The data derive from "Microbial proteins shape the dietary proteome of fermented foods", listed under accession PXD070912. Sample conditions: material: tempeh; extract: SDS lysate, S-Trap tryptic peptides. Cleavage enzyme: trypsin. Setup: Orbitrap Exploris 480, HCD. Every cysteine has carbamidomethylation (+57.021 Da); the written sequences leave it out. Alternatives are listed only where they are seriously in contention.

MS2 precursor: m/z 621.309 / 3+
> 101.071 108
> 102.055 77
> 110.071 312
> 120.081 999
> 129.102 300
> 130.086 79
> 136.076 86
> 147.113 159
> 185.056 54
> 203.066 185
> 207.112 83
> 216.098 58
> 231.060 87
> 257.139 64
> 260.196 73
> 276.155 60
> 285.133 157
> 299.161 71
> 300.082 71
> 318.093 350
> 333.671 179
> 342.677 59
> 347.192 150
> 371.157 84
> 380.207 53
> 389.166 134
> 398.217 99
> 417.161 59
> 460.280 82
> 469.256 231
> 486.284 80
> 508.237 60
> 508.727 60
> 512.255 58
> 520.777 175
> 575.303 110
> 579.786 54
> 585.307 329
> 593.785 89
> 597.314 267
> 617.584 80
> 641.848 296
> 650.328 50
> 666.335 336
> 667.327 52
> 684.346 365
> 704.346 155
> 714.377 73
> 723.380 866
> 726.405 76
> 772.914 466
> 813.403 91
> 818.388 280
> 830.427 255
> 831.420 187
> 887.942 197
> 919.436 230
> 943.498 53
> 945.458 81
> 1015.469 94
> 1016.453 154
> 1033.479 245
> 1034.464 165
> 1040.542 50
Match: SN[+0.9840]DVYLPRDEAFGHLK
Posterior probability: 99%
Other contenders: none
Calculated mass: 1860.9006 Da; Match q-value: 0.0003; Neutral mass: 1860.905 Da
Explained peaks:
m/z 147.113: y1
m/z 260.196: y2
m/z 585.307: y10^2
m/z 641.848: y11^2
m/z 723.380: y12^2
m/z 772.914: y13^2
m/z 830.427: y14^2
m/z 887.942: y15^2
m/z 203.066: b2
m/z 318.093: b3
m/z 417.161: b4
m/z 129.102: y1-H2O
m/z 130.086: y1-NH3
m/z 714.377: y12-H2O^2
m/z 185.056: b2-H2O
m/z 300.082: b3-H2O
m/z 389.166: a4
m/z 231.060: int(N[+0.9840]D)
m/z 102.055: Imm-E
m/z 110.071: Imm-H
m/z 120.081: Imm-F
m/z 136.076: Imm-Y